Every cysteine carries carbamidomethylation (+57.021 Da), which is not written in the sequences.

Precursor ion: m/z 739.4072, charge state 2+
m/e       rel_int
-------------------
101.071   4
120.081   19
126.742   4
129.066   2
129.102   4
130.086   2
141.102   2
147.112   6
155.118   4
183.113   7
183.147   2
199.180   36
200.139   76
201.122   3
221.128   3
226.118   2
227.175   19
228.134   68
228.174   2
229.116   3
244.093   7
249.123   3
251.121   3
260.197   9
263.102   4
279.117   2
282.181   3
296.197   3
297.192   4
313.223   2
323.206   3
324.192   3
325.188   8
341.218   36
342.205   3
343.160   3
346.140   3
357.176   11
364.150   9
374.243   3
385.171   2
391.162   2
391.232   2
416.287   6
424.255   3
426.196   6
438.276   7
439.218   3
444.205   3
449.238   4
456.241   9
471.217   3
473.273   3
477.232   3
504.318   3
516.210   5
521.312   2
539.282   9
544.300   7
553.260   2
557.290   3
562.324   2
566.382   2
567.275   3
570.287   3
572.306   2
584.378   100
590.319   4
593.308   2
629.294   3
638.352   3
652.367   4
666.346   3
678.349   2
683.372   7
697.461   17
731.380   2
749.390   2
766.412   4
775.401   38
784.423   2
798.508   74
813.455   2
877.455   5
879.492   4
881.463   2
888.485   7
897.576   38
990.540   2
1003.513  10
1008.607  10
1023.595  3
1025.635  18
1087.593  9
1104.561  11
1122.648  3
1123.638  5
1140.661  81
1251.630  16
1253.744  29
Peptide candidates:
- LIFTDIPSAEMIK 0.85
Calculated monoisotopic mass: 1476.7898 Da | Error: +6.8 ppm | Bonds covered: 8 of 12 | Observed mass: 1476.800 Da
Peak identities: 120.081 is imm F; 129.102 is y1-H2O; 130.086 is y1-NH3; 147.112 is y1; 199.180 is a2; 227.175 is b2; 260.197 is y2; 374.243 is b3; 562.324 is a5; 572.306 is b5-H2O; 590.319 is b5; 678.349 is y6; 775.401 is y7; 888.485 is y8; 1003.513 is y9; 1104.561 is y10; 1251.630 is y11

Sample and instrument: Proteolytic enzyme: trypsin. Mass spectrometer: Orbitrap Exploris 480. Fragmentation method: HCD.